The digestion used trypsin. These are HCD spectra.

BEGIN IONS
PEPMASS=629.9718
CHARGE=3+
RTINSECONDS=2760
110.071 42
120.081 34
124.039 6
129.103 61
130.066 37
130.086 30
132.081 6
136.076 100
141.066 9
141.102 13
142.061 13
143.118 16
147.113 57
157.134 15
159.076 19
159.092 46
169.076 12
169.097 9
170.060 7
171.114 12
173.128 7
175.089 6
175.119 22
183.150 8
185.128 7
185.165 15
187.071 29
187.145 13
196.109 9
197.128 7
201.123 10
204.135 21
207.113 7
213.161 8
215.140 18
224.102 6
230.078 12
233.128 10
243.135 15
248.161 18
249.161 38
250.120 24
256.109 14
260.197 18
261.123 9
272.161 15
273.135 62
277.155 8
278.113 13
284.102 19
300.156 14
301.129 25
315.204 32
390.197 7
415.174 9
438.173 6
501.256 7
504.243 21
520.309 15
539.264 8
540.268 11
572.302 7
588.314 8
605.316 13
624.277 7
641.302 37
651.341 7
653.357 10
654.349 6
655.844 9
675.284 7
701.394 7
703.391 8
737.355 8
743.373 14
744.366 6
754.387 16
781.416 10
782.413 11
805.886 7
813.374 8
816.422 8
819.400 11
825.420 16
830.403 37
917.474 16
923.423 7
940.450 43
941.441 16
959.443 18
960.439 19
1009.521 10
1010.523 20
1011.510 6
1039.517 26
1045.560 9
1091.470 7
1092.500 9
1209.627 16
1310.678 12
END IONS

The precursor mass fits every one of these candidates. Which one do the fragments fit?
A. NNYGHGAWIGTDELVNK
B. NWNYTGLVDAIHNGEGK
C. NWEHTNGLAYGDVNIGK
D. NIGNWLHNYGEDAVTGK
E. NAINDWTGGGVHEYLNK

B
Number of matched b and y ions: 2 for A, 15 for B, 3 for C, 2 for D and 1 for E.

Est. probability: 0.99
Peak annotations: 136.076 is Y immonium, 273.135 is a2, 129.103 is y1-18, 147.113 is y1, 159.092 is W immonium, 940.450 is y9, 110.071 is H immonium, 641.302 is y6, 130.086 is y1-17, 1039.517 is y10, 301.129 is b2, 504.243 is y5, 204.135 is y2, 284.102 is b2-17, 825.420 is y8, 1209.627 is y12, 754.387 is y7, 272.161 is TGL internal, 300.156 is DAI internal, 605.316 is y12^2, 1310.678 is y13, 415.174 is b3, 655.844 is y13^2, 737.355 is y7-17, 923.423 is y9-17, 624.277 is y6-17, 390.197 is y4, 438.173 is HNGE internal
Probably mixed in: DNLTDLAAEAAR, charge 2, m/z 630.32; its peaks: 175.119 is y1, 230.078 is b2, 588.314 is y6, 701.394 is y7, 816.422 is y8, 917.474 is y9